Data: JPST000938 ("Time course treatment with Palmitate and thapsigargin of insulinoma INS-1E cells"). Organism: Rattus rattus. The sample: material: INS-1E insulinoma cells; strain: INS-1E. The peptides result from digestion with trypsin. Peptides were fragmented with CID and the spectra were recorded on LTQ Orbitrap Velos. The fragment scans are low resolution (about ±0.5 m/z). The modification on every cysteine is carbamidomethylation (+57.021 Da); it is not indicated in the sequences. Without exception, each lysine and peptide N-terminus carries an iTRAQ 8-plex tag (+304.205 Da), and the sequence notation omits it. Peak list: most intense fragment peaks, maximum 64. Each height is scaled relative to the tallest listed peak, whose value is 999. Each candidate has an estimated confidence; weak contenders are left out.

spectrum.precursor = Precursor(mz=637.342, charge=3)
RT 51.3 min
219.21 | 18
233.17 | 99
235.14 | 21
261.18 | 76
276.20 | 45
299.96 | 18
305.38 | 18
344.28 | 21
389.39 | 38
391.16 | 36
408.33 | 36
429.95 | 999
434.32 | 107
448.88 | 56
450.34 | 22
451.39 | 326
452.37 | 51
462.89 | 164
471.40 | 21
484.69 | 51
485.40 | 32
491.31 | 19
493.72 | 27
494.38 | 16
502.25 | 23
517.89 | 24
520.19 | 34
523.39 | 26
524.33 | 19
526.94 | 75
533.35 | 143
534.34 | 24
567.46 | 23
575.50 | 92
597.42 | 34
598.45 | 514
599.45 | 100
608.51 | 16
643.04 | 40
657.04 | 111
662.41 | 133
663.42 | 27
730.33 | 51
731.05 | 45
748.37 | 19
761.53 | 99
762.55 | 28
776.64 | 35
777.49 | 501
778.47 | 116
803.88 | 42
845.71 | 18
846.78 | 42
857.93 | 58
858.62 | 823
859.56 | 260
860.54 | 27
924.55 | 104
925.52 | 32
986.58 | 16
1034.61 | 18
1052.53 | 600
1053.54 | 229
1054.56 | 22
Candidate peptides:
1. EVEDFQPYFK [0.99]
Modified residues: only the fixed ones | Molecular formula: C76[13C]14H132N18[15N]2O25 | Monoisotopic mass: 1909.0083 Da | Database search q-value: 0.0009 | Precursor neutral mass: 1909.004 Da
Interpreted peaks: 429.95 -> y_4^2; 434.32 -> b_1; 451.39 -> y_1; 452.37 -> y_1 13C; 462.89 -> b_5^2; 517.89 -> b_6-18^2; 526.94 -> b_6^2; 533.35 -> b_2; 534.34 -> b_2 13C; 567.46 -> y_6^2; 575.50 -> b_7^2; 598.45 -> y_2; 599.45 -> y_2 13C; 657.04 -> b_8^2; 662.41 -> b_3; 663.42 -> b_3 13C; 761.53 -> y_3; 762.55 -> y_3 13C; 777.49 -> b_4; 778.47 -> b_4 13C; 858.62 -> y_4; 859.56 -> y_4 13C; 924.55 -> b_5; 925.52 -> b_5 13C; 986.58 -> y_5; 1052.53 -> b_6; 1053.54 -> b_6 13C